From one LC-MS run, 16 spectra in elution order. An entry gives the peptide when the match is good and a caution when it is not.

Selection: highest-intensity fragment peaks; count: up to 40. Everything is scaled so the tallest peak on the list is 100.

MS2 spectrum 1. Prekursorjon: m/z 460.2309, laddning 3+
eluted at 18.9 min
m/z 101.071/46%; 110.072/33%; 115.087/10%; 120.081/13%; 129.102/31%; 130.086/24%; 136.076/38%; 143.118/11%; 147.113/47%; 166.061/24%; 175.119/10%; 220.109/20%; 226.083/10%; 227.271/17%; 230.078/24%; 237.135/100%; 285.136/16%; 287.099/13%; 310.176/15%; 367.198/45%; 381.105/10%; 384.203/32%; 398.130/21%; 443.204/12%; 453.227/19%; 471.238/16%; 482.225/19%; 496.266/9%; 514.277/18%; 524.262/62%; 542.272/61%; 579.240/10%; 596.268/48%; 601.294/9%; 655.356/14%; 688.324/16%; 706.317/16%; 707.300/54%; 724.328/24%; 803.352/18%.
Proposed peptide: VHFSAIQNDGYK (confidence 0.99)
Chemical formula: C62H91N17O19 | Error: +2.3 ppm | Explained intensity: 82% | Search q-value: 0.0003 | Residues the ladder does not order: V1-H2
Fragment annotation: 147.113 is y1, 310.176 is y2, 367.198 is y3, 482.225 is y4, 596.268 is y5, 724.328 is y6, 237.135 is b2, 384.203 is b3, 471.238 is b4, 542.272 is b5, 655.356 is b6, 129.102 is y1-H2O, 130.086 is y1-NH3, 579.240 is y5-NH3, 706.317 is y6-H2O, 707.300 is y6-NH3, 453.227 is b4-H2O, 524.262 is b5-H2O, 514.277 is a5, 230.078 is int. ND, 285.136 is int. HF, 287.099 is int. NDG, 443.204 is int. HFSA, 101.071 is immonium Q, 110.072 is immonium H, 120.081 is immonium F, 136.076 is immonium Y

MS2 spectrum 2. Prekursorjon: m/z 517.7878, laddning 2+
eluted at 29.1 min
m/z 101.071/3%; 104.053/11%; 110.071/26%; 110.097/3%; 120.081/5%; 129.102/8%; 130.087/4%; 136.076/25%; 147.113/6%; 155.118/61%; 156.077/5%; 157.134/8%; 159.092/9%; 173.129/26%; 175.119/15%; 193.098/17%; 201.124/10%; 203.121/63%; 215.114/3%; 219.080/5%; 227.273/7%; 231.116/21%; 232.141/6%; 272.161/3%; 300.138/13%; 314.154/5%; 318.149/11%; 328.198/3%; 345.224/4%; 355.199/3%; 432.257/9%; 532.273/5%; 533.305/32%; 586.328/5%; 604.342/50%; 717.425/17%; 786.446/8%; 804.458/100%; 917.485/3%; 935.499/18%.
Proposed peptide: VMSLATSIGR (confidence 0.99)
Chemical formula: C43H79N13O14S | Error: +2.0 ppm | Explained intensity: 69% | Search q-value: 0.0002 | Residues the ladder does not order: none
Fragment annotation: 175.119 is y1, 232.141 is y2, 345.224 is y3, 432.257 is y4, 533.305 is y5, 604.342 is y6, 717.425 is y7, 804.458 is y8, 935.499 is y9, 231.116 is b2, 318.149 is b3, 215.114 is y2-NH3, 328.198 is y3-NH3, 586.328 is y6-H2O, 786.446 is y8-H2O, 917.485 is y9-H2O, 300.138 is b3-H2O, 203.121 is a2, 173.129 is int. SL-CO, 201.124 is int. SL, 219.080 is int. MS, 272.161 is int. SLA, 104.053 is immonium M

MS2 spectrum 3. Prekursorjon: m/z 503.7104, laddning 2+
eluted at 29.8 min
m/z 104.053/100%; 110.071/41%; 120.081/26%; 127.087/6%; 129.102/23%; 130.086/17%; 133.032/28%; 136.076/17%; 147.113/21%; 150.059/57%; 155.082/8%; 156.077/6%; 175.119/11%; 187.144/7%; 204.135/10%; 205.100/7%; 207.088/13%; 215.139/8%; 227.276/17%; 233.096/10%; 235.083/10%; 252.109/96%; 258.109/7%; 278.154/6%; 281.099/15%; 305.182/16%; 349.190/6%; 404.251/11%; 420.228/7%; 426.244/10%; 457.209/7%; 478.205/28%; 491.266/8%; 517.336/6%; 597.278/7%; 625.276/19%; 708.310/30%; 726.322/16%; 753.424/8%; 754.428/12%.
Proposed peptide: HNPEFTMM (confidence 0.99)
Chemical formula: C43H63N11O13S2 | Error: +1.4 ppm | Explained intensity: 61% | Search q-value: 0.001 | Residues the ladder does not order: H1-N2, P3-E4
Fragment annotation: 150.059 is y1, 281.099 is y2, 252.109 is b2, 478.205 is b4, 625.276 is b5, 726.322 is b6, 235.083 is b2-NH3, 708.310 is b6-H2O, 597.278 is a5, 205.100 is int. TM-CO, 233.096 is int. TM, 104.053 is immonium M, 110.071 is immonium H, 120.081 is immonium F

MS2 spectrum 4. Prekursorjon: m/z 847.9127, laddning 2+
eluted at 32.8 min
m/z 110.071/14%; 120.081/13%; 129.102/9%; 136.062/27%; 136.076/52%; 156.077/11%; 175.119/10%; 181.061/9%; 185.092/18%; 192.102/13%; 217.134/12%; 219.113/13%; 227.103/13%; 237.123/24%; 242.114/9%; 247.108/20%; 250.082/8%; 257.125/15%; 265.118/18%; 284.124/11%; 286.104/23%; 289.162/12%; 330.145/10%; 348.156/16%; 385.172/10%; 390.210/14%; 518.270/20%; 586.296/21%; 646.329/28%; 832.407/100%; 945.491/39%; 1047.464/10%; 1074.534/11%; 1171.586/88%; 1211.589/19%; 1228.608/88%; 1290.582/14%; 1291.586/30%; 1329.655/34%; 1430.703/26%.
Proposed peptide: YTTTGPEIWQQTGGR (confidence 0.99)
Chemical formula: C74H111N21O25 | Error: +2.9 ppm | Explained intensity: 74% | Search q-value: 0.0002 | Residues the ladder does not order: Y1-T2
Fragment annotation: 175.119 is y1, 289.162 is y3, 390.210 is y4, 518.270 is y5, 646.329 is y6, 832.407 is y7, 945.491 is y8, 1074.534 is y9, 1171.586 is y10, 586.296 is y10++, 1228.608 is y11, 1329.655 is y12, 1430.703 is y13, 265.118 is b2, 1211.589 is y11-NH3, 247.108 is b2-H2O, 348.156 is b3-H2O, 237.123 is a2, 227.103 is int. PE, 257.125 is int. QQ, 284.124 is int. GPE, 385.172 is int. TGPE, 136.076 is immonium Y

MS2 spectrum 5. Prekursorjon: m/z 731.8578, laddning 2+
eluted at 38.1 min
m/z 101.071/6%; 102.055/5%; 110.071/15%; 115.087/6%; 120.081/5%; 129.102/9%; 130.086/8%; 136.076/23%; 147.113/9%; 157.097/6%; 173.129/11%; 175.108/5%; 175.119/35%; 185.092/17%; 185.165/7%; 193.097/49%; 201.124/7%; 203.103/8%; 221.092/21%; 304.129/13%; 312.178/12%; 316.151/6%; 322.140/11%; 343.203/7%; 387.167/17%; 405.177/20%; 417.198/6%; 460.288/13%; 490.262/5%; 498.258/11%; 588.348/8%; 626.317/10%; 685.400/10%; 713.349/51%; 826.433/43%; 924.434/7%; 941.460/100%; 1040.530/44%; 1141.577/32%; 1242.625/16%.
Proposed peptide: GYTTVDISQWHR (confidence 0.99)
Chemical formula: C65H95N19O20 | Error: +0.7 ppm | Explained intensity: 83% | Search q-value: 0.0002 | Residues the ladder does not order: G1-Y2
Fragment annotation: 175.119 is y1, 312.178 is y2, 498.258 is y3, 626.317 is y4, 713.349 is y5, 826.433 is y6, 941.460 is y7, 1040.530 is y8, 1141.577 is y9, 1242.625 is y10, 221.092 is b2, 322.140 is b3, 924.434 is y7-NH3, 304.129 is b3-H2O, 405.177 is b4-H2O, 193.097 is a2, 173.129 is int. TV-CO, 175.108 is int. TT-CO, 185.092 is int. TT-H2O, 201.124 is int. TV, 203.103 is int. TT, 316.151 is int. TVD, 417.198 is int. TTVD, 101.071 is immonium Q, 110.071 is immonium H, 136.076 is immonium Y

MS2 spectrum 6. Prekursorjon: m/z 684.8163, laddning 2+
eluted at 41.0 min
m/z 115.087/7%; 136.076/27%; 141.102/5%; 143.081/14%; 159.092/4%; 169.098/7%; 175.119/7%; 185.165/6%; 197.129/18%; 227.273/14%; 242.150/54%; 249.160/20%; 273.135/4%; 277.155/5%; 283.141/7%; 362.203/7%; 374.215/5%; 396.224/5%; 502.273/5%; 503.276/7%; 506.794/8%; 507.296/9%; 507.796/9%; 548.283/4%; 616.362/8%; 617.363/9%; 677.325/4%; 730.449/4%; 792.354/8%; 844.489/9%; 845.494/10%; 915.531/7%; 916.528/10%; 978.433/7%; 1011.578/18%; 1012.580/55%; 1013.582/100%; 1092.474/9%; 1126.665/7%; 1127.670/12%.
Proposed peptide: IYNWDEWSQK (confidence 0.95)
Chemical formula: C64H85N15O19 | Error: +2.5 ppm | Explained intensity: 18% | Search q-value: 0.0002 | Residues the ladder does not order: I1-Y2, S8-K10
Fragment annotation: 362.203 is y3, 548.283 is y4, 677.325 is y5, 792.354 is y6, 978.433 is y7, 1092.474 is y8, 277.155 is b2, 249.160 is a2, 136.076 is immonium Y, 159.092 is immonium W

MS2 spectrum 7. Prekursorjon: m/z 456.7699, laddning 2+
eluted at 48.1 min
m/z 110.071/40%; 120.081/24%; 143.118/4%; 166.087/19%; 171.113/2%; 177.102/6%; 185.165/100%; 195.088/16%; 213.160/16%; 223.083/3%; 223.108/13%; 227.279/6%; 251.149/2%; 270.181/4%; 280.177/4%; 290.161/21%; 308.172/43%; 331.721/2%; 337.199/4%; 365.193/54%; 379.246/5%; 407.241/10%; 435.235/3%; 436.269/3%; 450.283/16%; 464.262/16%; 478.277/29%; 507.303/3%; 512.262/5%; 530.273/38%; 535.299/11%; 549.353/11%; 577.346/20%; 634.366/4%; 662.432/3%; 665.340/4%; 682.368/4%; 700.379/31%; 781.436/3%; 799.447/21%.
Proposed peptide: IVGIHGIGF (confidence 0.99)
Chemical formula: C44H69N11O10 | Error: +2.6 ppm | Explained intensity: 75% | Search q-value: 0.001 | Residues the ladder does not order: H5-G6
Fragment annotation: 166.087 is y1, 223.108 is y2, 530.273 is y5, 700.379 is y7, 799.447 is y8, 213.160 is b2, 270.181 is b3, 577.346 is b6, 185.165 is a2, 549.353 is a6, 143.118 is int. GI-CO, 171.113 is int. GI, 195.088 is int. HG, 251.149 is int. IH, 308.172 is int. GIH, 365.193 is int. GIHG, 407.241 is int. VGIH, 110.071 is immonium H, 120.081 is immonium F

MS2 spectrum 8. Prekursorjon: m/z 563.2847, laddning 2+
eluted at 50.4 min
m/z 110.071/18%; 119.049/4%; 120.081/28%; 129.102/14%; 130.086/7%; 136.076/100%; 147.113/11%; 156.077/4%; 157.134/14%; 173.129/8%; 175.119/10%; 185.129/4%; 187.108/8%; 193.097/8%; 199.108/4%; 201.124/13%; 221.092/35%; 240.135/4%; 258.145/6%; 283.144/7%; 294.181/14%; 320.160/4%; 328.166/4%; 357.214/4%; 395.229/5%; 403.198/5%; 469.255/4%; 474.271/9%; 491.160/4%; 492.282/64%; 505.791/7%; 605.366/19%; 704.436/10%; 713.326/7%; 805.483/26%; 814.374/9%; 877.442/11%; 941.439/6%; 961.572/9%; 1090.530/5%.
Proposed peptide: ALDLDM(ox)YLR (confidence 0.30); else TPTNM(ox)TAVFK (confidence 0.10)
Another sequence also explains some of the peaks.
Fragment annotation (best match): 175.119 is y1, 713.326 is y5, 941.439 is y7, 185.129 is b2, 877.442 is y7-CH4SO, 395.229 is b4-H2O, 157.134 is a2, 136.076 is immonium Y

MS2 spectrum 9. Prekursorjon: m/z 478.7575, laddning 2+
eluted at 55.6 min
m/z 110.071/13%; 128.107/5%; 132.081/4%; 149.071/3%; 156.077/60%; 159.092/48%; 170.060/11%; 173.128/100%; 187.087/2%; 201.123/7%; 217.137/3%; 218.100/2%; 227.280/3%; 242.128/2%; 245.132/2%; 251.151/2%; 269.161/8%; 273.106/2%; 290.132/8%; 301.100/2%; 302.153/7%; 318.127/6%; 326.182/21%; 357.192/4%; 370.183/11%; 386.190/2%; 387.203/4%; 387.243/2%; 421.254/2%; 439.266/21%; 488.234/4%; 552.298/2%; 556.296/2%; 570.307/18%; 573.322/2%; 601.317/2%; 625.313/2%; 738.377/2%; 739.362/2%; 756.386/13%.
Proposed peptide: SIWMIGLH (confidence 0.99)
Chemical formula: C45H69N11O10S | Error: +5.7 ppm | Explained intensity: 83% | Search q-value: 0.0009 | Residues the ladder does not order: S1-I2
Fragment annotation: 156.077 is y1, 269.161 is y2, 326.182 is y3, 439.266 is y4, 570.307 is y5, 756.386 is y6, 201.123 is b2, 387.203 is b3, 251.151 is y2-H2O, 421.254 is y4-H2O, 173.128 is a2, 217.137 is int. MI-CO, 245.132 is int. MI, 290.132 is int. WM-CO, 302.153 is int. MIG, 318.127 is int. WM, 488.234 is int. WMIG, 110.071 is immonium H, 159.092 is immonium W

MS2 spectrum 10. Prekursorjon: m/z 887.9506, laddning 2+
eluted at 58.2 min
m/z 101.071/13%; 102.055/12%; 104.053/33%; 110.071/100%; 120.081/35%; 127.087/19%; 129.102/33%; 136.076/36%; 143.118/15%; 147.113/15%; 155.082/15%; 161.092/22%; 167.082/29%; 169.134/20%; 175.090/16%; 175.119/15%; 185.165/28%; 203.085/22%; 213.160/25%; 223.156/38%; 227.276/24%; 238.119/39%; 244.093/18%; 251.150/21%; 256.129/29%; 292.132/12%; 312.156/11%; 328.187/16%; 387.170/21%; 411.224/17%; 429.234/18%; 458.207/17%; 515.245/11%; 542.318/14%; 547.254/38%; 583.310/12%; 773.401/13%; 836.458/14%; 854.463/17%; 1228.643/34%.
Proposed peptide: IVDTLTASALNEPSAMAA (confidence 0.90)
Chemical formula: C75H127N19O28S | Error: +2.7 ppm | Explained intensity: 42% | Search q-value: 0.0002 | Residues the ladder does not order: I1-V2, T6-E12, P13-A15
Fragment annotation: 161.092 is y2, 292.132 is y3, 547.254 is y6, 213.160 is b2, 328.187 is b3, 429.234 is b4, 542.318 is b5, 1228.643 is b12, 411.224 is b4-H2O, 854.463 is b9-H2O, 185.165 is a2, 238.119 is int. PSA-H2O, 256.129 is int. PSA, 387.170 is int. PSAM, 458.207 is int. PSAMA, 102.055 is immonium E, 104.053 is immonium M

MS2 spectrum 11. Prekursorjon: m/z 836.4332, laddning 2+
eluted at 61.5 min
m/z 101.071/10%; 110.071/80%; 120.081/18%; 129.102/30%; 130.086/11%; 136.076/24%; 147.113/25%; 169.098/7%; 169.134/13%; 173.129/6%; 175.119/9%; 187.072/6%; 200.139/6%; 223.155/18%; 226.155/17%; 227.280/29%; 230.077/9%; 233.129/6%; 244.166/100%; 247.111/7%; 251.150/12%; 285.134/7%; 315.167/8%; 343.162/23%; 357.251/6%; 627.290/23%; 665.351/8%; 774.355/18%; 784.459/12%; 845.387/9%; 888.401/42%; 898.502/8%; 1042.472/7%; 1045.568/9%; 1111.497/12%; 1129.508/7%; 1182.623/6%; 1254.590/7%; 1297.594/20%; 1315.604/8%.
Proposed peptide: (carb)-GEIFHFNPGSVSIPK (confidence 0.85)
Chemical formula: C77H114N20O22 | Error: +6.1 ppm | Explained intensity: 75% | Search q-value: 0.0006 | Residues the ladder does not order: G1-E2, P8-G9, V11-S12
Fragment annotation: 147.113 is y1, 244.166 is y2, 357.251 is y3, 784.459 is y8, 898.502 is y9, 1045.568 is y10, 1182.623 is y11, 665.351 is y12++, 230.077 is b2, 343.162 is b3, 627.290 is b5, 774.355 is b6, 888.401 is b7, 1042.472 is b9, 1129.508 is b10, 1315.604 is b12, 129.102 is y1-H2O, 130.086 is y1-NH3, 226.155 is y2-H2O, 1111.497 is b10-H2O, 1297.594 is b12-H2O, 315.167 is a3, 285.134 is int. FH, 110.071 is immonium H, 120.081 is immonium F

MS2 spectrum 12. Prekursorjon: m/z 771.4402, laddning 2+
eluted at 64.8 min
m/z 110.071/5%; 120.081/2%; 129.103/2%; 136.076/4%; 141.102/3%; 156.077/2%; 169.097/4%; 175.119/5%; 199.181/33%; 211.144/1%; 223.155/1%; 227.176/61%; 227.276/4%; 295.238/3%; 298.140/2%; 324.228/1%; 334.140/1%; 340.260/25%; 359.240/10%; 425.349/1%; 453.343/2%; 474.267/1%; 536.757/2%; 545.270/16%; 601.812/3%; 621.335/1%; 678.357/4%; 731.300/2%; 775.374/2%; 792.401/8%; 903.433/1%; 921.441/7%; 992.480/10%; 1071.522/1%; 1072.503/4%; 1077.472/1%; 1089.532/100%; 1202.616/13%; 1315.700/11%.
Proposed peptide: LIILPAENGFDALR (confidence 0.99)
Chemical formula: C71H116N18O20 | Error: +2.9 ppm | Explained intensity: 93% | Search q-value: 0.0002 | Residues the ladder does not order: A12-L13
Fragment annotation: 175.119 is y1, 359.240 is y3, 474.267 is y4, 621.335 is y5, 678.357 is y6, 792.401 is y7, 921.441 is y8, 992.480 is y9, 1089.532 is y10, 545.270 is y10++, 1202.616 is y11, 601.812 is y11++, 1315.700 is y12, 227.176 is b2, 340.260 is b3, 453.343 is b4, 775.374 is y7-NH3, 903.433 is y8-H2O, 1071.522 is y10-H2O, 1072.503 is y10-NH3, 536.757 is y10-NH3++, 199.181 is a2, 425.349 is a4, 141.102 is int. PA-CO, 169.097 is int. PA, 211.144 is int. LP, 298.140 is int. PAE, 324.228 is int. ILP, 334.140 is int. FDA, 120.081 is immonium F

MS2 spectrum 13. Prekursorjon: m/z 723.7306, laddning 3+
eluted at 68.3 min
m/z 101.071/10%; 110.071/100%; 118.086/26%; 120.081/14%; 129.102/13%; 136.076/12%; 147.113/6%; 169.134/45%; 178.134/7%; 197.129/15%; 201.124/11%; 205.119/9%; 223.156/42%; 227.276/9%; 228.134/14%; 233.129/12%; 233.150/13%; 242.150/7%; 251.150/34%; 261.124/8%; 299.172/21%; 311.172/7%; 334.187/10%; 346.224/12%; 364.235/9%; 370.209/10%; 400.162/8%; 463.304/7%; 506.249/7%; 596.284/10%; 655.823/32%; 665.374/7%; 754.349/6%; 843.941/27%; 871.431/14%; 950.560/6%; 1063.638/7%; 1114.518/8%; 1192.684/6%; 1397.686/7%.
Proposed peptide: (carb)-AIAAIPEMHELNIGHAIIGR (confidence 0.20); else (carb)-AIAALPEMHELNIGHAIIGR (confidence 0.20)
The I/L forms fit the peaks equally well.
Fragment annotation (best match): 950.560 is y9, 1063.638 is y10, 1192.684 is y11, 665.374 is y12++, 843.941 is y15++, 228.134 is b2, 299.172 is b3, 370.209 is b4, 110.071 is immonium H

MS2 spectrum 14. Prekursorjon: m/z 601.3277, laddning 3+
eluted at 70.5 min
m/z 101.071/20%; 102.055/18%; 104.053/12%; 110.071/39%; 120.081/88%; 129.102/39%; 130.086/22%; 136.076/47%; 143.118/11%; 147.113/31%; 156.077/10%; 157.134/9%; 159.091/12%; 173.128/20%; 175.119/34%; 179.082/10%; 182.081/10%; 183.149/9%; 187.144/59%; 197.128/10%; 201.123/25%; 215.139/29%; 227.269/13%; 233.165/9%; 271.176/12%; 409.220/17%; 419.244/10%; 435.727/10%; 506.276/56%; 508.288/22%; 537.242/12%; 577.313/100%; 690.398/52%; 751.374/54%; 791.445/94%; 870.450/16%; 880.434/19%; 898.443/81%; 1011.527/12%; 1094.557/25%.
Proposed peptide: TIGHVGADFITLASMLR (confidence 0.99)
Chemical formula: C80H132N22O23S | Error: +3.1 ppm | Explained intensity: 71% | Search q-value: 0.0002 | Residues the ladder does not order: T1-I2, G3-H4, G6-D8, M15-L16
Fragment annotation: 175.119 is y1, 419.244 is y3, 506.276 is y4, 577.313 is y5, 690.398 is y6, 791.445 is y7, 215.139 is b2, 409.220 is b4, 508.288 is b5, 751.374 is b8, 898.443 is b9, 1011.527 is b10, 271.176 is y2-NH3, 197.128 is b2-H2O, 880.434 is b9-H2O, 1094.557 is b11-H2O, 187.144 is a2, 870.450 is a9, 104.053 is immonium M, 110.071 is immonium H, 120.081 is immonium F

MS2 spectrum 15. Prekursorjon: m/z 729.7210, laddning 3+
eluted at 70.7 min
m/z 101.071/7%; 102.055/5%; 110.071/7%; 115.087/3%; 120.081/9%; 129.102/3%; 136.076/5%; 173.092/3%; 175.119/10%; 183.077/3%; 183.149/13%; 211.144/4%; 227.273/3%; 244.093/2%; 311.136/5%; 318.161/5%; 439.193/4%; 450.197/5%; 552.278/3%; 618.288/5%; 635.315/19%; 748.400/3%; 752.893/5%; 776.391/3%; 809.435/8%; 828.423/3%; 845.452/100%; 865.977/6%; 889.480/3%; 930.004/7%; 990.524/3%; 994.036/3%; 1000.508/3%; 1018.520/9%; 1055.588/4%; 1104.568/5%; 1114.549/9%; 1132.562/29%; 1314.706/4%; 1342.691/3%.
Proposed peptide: not identified

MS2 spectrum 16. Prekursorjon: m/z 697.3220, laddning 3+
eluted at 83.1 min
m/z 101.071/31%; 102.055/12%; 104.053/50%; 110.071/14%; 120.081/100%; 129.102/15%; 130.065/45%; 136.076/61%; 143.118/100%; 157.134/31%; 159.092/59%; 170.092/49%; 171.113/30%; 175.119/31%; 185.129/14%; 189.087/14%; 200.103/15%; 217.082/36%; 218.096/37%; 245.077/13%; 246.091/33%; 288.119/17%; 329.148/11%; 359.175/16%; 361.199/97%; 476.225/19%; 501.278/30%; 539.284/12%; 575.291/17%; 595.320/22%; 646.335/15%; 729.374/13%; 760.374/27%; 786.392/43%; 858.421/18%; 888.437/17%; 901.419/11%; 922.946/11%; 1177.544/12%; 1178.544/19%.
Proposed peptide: GIDSGFFWSAMQNAVDWR as its M+3 isotope (confidence 0.99)
Chemical formula: C95H131N25O27S | Explained intensity: 52% | Residues the ladder does not order: G1-I2, S4-W8, S9-M11
Fragment annotation: 175.119 is y1, 361.199 is y2, 476.225 is y3, 575.291 is y4, 646.335 is y5, 760.374 is y6, 888.437 is y7, 1177.544 is y10, 901.419 is y15++, 171.113 is b2, 143.118 is a2, 101.071 is immonium Q, 104.053 is immonium M, 120.081 is immonium F, 159.092 is immonium W, 1178.544 is y10 13C

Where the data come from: The peptides come from proteins digested with trypsin. Which fragmentation method? HCD.